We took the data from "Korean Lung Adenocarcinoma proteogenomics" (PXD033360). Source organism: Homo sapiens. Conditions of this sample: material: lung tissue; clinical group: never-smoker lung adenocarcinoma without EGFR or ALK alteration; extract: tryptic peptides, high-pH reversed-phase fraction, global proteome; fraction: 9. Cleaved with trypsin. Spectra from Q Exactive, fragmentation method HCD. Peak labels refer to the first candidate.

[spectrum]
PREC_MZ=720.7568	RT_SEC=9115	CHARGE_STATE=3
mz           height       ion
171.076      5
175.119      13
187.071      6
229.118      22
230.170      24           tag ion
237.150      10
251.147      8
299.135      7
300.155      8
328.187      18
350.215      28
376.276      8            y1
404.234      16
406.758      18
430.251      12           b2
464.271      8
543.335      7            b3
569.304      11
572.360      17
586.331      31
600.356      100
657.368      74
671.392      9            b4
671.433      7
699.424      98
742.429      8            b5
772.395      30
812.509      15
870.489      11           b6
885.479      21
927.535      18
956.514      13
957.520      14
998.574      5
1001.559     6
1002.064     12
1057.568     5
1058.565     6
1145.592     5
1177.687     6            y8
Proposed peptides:
* [TMT6plex]-AELQAQIAFLQGERK[TMT6plex] | very likely, 90%
Mods: a TMT 6/10/11-plex tag on the N-terminus and a TMT 6/10/11-plex tag on K15 | Chemical formula: C91[13C]8H164N24[15N]2O27 | Calculated monoisotopic mass: 2159.2468 Da | Explained intensity: 11% | Bonds covered: 7 of 14 | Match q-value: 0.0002 | Observed mass: 2159.249 Da